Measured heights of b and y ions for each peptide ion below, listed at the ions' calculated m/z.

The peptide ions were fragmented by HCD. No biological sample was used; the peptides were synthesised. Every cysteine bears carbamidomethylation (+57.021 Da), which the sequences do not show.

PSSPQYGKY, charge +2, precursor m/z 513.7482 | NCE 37
182.081 44 y1
185.092 73 b2
272.124 28 b3
310.176 53 y2
367.198 56 y3
369.177 6 b4
378.190 23 y6++
497.235 28 b5
530.261 90 y4
658.320 11 y5
660.299 4 b6
755.372 100 y6
842.404 30 y7
929.436 46 y8

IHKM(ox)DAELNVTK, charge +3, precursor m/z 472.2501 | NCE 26
147.113 65 y1
248.160 38 y2
251.150 41 b2
321.157 33 b5++
347.229 9 y3
356.676 29 b6++
421.197 23 b7++
461.272 37 y4
477.739 17 b8++
534.761 27 b9++
574.356 71 y5
582.800 68 y10++
584.295 19 b10++
634.819 6 b11++
641.308 6 b5
651.330 100 y11++
703.398 43 y6
774.436 26 y7

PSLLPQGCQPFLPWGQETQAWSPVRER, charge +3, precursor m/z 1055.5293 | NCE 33
175.119 24 y1
185.092 35 b2
280.169 66 y4++
298.176 76 b3
328.696 2 y5++
372.212 2 y6++
411.260 9 b4
508.313 2 b5
564.799 2 y9++
615.323 4 y10++
656.384 2 y5
679.844 2 y11++
772.384 5 y13++
913.950 35 y15++
970.492 9 y16++
1000.532 3 y8
1044.026 3 y17++
1092.553 48 y18++
1128.591 2 y9
1156.582 4 y19++
1229.639 5 y10
1236.598 9 y20++
1265.108 28 y21++
1329.138 6 y22++
1377.664 100 y23++
1434.206 6 y24++
1543.761 2 y13
1826.893 4 y15

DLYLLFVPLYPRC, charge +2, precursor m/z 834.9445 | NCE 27
229.118 7 b2
392.182 32 b3
432.202 12 y3
505.266 28 b4
618.350 17 b5
765.418 14 b6
805.403 100 y6
864.487 3 b7
904.471 27 y7
1051.539 47 y8
1164.623 16 y9
1277.708 3 y10